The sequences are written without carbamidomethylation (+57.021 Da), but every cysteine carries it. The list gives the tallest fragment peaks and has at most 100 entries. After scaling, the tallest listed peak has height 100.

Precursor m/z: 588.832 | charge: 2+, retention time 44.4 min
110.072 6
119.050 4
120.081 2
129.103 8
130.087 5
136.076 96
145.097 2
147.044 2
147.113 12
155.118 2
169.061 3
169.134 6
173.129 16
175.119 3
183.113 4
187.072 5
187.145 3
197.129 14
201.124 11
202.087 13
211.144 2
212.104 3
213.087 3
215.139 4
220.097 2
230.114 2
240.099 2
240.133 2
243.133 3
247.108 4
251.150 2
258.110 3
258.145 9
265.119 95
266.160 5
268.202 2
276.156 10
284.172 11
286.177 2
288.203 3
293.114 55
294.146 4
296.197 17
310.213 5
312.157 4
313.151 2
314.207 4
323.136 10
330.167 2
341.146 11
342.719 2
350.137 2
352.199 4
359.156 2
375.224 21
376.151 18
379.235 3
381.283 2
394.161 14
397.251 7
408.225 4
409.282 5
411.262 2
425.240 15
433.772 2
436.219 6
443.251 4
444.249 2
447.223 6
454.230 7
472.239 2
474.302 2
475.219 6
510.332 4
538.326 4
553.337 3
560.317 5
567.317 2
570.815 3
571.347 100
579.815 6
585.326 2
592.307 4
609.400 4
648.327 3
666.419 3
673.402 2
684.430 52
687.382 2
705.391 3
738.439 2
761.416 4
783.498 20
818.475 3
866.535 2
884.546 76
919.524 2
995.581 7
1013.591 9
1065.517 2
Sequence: YETVLPVVEK
Certainty: very strong
Modified residues: none
Formula: C55H89N11O17
Share of listed intensity explained: 76%
Bonds covered: 8 of 9
Source protein: Exocyst complex component 8 (EXOC8, Q8IYI6)
Protein positions: 682-691
Precursor neutral mass: 1175.649 Da
Peaks accounted for:
  129.103 y1-H2O
  130.087 y1-NH3
  136.076 Y immonium
  147.113 y1
  169.134 internal-PV-CO
  173.129 internal-TV-CO
  183.113 internal-TV-H2O
  197.129 internal-PV
  201.124 internal-TV
  211.144 internal-LP
  258.145 y2-H2O
  265.119 a2
  276.156 y2
  286.177 y5++
  293.114 b2
  296.197 internal-PVV
  310.213 internal-VLP
  312.157 internal-ETV-H2O
  314.207 internal-TVL
  330.167 internal-ETV
  342.719 y6++
  375.224 y3
  376.151 b3-H2O
  394.161 b3
  409.282 internal-VLPV
  411.262 internal-TVLP
  425.240 internal-PVVE
  433.772 y8-H2O++
  443.251 internal-ETVL
  475.219 b4-H2O
  553.337 y5-H2O
  571.347 y5
  666.419 y6-H2O
  684.430 y6
  783.498 y7
  866.535 y8-H2O
  884.546 y8
  995.581 y9-H2O
  1013.591 y9

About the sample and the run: Organism of origin: Homo sapiens. These are HCD spectra.